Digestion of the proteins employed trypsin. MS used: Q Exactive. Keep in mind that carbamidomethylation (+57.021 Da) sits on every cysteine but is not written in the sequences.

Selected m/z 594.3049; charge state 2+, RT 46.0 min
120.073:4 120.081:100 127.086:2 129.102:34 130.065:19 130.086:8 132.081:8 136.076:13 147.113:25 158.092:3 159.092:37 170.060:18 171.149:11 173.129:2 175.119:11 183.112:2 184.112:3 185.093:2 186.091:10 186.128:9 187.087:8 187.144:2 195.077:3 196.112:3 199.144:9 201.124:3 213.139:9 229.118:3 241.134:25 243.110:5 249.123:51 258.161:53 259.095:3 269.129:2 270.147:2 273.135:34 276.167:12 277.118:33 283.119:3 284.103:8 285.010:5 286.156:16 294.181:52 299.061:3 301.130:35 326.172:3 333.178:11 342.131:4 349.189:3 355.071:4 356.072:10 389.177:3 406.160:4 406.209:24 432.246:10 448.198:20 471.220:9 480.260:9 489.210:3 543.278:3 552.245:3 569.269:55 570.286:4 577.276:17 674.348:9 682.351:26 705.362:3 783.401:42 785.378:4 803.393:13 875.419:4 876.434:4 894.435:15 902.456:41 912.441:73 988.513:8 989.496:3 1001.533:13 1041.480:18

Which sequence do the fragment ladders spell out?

Neutral mass 1186.595 Da (precursor m/z 594.3049, 2+).

y series from the C-terminal end, starting value H2O + H+ (19.018):
y1 147.113: +128.095 = K
y 333.178: +186.065 = a gap that may be W, or A + D, or E + G (this step gives no order)
y 432.246: +99.068 = V
y 674.348: +242.102 = a gap that may be N + Q (this step gives no order)
y 803.393: +129.045 = E
y 902.456: +99.063 = V
y 1001.533: +99.077 = V
Subtract the last y ion from the whole peptide (MH+): 186.07 = W

These singly charged ions give only part of the sequence: WVVE<242.102>V<186.065>K.

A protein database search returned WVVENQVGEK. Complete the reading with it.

242.102 Da is NQ, whose residues add up to 242.102.
186.065 Da is GE, whose residues add up to 186.064.
Calculated mass 1186.598 Da; observed 1186.595 Da.

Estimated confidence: 99%
Identified fragments: 129.10 (y1-H2O); 130.09 (y1-NH3); 147.11 (y1); 159.09 (immonium W); 258.16 (a2); 286.16 (b2); 333.18 (y3); 432.25 (y4); 471.22 (int(VENQ)); 543.28 (y5-NH3); 674.35 (y6); 785.38 (y7-H2O); 803.39 (y7); 902.46 (y8); 1001.53 (y9)